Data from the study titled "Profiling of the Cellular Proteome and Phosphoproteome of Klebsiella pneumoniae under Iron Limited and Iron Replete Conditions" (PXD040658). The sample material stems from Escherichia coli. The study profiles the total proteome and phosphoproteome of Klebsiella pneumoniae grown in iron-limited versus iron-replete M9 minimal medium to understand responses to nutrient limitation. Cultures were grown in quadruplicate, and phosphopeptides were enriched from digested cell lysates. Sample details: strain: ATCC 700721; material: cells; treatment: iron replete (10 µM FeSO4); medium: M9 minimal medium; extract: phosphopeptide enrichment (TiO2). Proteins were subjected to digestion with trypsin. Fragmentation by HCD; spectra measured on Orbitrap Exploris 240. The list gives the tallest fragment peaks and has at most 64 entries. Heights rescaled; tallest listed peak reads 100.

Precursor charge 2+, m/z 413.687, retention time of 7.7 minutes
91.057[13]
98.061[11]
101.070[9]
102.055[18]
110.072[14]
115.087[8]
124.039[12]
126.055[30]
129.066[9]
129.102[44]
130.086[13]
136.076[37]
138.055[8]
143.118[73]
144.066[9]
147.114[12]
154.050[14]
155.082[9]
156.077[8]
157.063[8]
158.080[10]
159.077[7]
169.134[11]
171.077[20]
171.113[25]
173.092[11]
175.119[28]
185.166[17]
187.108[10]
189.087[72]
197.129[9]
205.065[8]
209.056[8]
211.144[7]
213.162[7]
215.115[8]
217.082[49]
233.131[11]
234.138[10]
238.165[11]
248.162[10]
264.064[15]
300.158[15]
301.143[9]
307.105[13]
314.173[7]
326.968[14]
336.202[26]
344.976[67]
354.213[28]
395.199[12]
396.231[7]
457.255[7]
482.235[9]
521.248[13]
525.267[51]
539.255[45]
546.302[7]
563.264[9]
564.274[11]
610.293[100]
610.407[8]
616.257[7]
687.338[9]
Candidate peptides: {"SEAGSYGR": 0.99}
Elemental formula: C33H51N11O14
Share of listed intensity explained: 33%
Protein match: Serine--tRNA ligase (serS, P0A8L3)
Location: 269-276
Explained peaks:
102.06	E immonium
136.08	Y immonium
175.12	y1
189.09	a2
215.12	y2-NH3
217.08	b2
395.20	y3
482.24	y4
521.25	y5-H2O
539.26	y5
610.29	y6